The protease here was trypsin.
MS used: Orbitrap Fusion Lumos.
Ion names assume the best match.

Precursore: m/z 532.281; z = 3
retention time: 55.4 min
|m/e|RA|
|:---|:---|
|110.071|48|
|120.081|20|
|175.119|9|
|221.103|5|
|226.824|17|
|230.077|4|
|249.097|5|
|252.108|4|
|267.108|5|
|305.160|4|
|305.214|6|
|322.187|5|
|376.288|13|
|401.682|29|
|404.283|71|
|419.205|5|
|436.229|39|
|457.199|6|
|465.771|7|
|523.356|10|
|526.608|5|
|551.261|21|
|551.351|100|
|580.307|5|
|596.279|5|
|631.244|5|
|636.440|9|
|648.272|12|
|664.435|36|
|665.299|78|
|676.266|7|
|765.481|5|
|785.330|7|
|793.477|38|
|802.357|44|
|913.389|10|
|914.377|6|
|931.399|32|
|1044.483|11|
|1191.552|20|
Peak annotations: 175.12 is y1; 322.19 is y2; 436.23 is y3; 551.26 is y4; 665.30 is y5; 802.36 is y6; 401.68 is y6²⁺; 931.40 is y7; 1044.48 is y8; 1191.55 is y9; 596.28 is y9²⁺; 404.28 is b1; 551.35 is b2; 664.44 is b3; 793.48 is b4; 465.77 is b5²⁺; 580.31 is b7²⁺; 305.16 is y2-NH3; 419.21 is y3-NH3; 648.27 is y5-NH3; 785.33 is y6-NH3; 913.39 is y7-H2O; 914.38 is y7-NH3; 457.20 is y7-H2O²⁺; 376.29 is a1; 523.36 is a2; 636.44 is a3; 765.48 is a4; 526.61 is prec-NH3³⁺; 230.08 is internal-ND; 249.10 is internal-EH-H2O; 252.11 is internal-HN; 267.11 is internal-EH; 110.07 is imm. H; 120.08 is imm. F; 305.21 is intact tag
ID: [+304.2071]-VFIEHNDNFR
Probability correct: 99%
Molecular formula: C66[13C]7H108N18[15N]2O20
Calculated monoisotopic mass: 1593.8224 Da
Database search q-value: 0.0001
Residues the ladder does not order: none